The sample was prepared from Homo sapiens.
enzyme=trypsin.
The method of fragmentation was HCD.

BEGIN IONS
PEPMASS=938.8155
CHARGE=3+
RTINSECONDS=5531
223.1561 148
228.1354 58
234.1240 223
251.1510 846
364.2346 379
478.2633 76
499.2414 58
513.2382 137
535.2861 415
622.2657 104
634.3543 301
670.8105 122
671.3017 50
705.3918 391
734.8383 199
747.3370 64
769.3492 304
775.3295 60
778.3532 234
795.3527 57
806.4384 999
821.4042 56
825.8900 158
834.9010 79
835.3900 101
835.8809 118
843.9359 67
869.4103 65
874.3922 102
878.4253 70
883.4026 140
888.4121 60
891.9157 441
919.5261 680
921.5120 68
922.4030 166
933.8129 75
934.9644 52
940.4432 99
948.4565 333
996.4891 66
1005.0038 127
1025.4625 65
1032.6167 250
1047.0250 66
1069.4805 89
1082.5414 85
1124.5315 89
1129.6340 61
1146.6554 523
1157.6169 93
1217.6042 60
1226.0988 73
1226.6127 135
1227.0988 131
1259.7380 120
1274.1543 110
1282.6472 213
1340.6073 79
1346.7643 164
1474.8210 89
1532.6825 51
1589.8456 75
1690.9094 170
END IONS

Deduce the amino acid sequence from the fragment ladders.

Precursor m/z = 938.8155, charge = 3+, neutral mass = 2813.425 Da.

y series, C-terminal end first, starting from the mass of water plus a proton (19.018):
y ion 478.2633: +459.2455 = unidentified residues
y ion 535.2861: +57.0228 = G
y ion 634.3543: +99.0682 = V
y ion 705.3918: +71.0375 = A
y ion 806.4384: +101.0466 = T
y ion 919.5261: +113.0877 = L/I
y ion 1032.6167: +113.0906 = L/I
y ion 1146.6554: +114.0387 = N
y ion 1259.7380: +113.0826 = L/I
y ion 1346.7643: +87.0263 = S
y ion 1474.8210: +128.0567 = Q
y ion 1589.8456: +115.0246 = D
y ion 1690.9094: +101.0638 = T
The last y ion falls 1123.52 short of MH+, which corresponds to unidentified residues

Reading the b ions from the N-terminus, with a proton (1.007) as the start:
b2 251.1510: +250.1437 = maybe H + L/I; order not shown
b3 364.2346: +113.0836 = L/I
b ion 888.4121: +524.1775 = unidentified residues
b ion 1025.4625: +137.0504 = H
b ion 1124.5315: +99.0690 = V
b ion 1340.6073: +216.0758 = maybe D + T, or E + S; order not shown

These singly charged ions give only part of the sequence: (250.1437 Da)L(524.1775 Da)HVTDQSLNLLTAVG(459.2455 Da). L = Leu or Ile.

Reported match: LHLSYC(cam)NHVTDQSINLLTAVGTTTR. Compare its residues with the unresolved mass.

- LH: calculated 250.143, observed 250.1437
- SYC(cam)N: calculated 524.169, observed 524.1775
- TTTR: calculated 459.244, observed 459.2455
Total: 2813.413 Da calculated, 2813.425 Da from the precursor.

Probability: 99%
What each peak is:
  478.2633 y4
  535.2861 y5
  634.3543 y6
  705.3918 y7
  806.4384 y8
  919.5261 y9
  1032.6167 y10
  1146.6554 y11
  1259.7380 y12
  1346.7643 y13
  1474.8210 y14
  1589.8456 y15
  1690.9094 y16
  1226.0988 y22++
  1282.6472 y23++
  251.1510 b2
  364.2346 b3
  888.4121 b7
  1025.4625 b8
  513.2382 b8++
  1124.5315 b9
  1340.6073 b11
  670.8105 b11++
  734.8383 b12++
  778.3532 b13++
  834.9010 b14++
  891.9157 b15++
  948.4565 b16++
  1005.0038 b17++
  1129.6340 y11-NH3
  1217.6042 y22-NH3++
  1274.1543 y23-NH3++
  769.3492 b13-H2O++
  825.8900 b14-H2O++
  883.4026 b15-NH3++
  996.4891 b17-NH3++
  1047.0250 b18-NH3++
  1082.5414 b19-NH3++
  223.1561 a2
  228.1354 IN internal